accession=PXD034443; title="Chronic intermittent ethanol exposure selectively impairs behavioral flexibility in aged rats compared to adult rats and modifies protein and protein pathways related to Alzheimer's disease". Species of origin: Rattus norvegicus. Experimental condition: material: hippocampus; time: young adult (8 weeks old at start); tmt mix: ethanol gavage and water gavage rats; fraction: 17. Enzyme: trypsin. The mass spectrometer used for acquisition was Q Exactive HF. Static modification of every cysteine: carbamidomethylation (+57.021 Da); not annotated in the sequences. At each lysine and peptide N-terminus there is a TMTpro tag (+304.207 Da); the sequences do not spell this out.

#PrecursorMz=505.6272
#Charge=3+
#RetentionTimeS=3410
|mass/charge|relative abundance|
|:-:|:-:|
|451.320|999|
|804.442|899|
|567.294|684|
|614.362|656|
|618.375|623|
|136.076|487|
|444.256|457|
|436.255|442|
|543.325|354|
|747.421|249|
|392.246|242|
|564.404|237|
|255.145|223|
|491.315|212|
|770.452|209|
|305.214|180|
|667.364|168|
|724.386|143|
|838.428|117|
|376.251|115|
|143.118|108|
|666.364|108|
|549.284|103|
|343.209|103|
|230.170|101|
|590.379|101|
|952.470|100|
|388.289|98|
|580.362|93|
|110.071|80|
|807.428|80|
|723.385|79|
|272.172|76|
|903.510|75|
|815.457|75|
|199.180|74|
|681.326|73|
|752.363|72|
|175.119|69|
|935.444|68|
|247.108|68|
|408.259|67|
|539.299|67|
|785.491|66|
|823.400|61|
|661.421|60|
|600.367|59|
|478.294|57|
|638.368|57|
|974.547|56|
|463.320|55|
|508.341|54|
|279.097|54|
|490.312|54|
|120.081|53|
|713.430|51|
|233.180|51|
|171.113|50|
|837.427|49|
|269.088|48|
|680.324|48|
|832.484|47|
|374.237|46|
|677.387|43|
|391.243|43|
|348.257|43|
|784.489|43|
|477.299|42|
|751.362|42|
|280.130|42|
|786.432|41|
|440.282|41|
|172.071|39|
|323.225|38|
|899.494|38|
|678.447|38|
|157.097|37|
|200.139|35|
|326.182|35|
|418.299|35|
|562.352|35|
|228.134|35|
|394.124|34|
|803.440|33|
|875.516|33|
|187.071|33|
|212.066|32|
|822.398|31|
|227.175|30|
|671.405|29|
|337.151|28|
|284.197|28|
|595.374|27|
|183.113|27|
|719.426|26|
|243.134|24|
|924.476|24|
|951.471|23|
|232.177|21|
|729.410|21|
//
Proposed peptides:
1. MMVGNNLK, 0.99
Modified residues: only the fixed ones
Elemental formula: C53[13C]14H117N13[15N]4O17S2
Theoretical neutral mass: 1513.8606 Da
Error: -0.5 ppm
Share of listed intensity explained: 27%
Bond coverage: 7 of 7
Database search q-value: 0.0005
Measured neutral mass: 1513.860 Da
Residues the ladder does not order: none
Ions assigned: whole tag at 305.214; a(1) at 408.259; b(1) at 436.255; y(1) at 451.320; a(2) at 539.299; b(2)-H2O at 549.284; y(2) at 564.404; b(2) at 567.294; a(3) at 638.368; y(3)-NH3 at 661.421; b(3) at 666.364; y(3) at 678.447; b(4) at 723.385; y(5)-NH3 at 832.484; b(5) at 837.427; b(6) at 951.471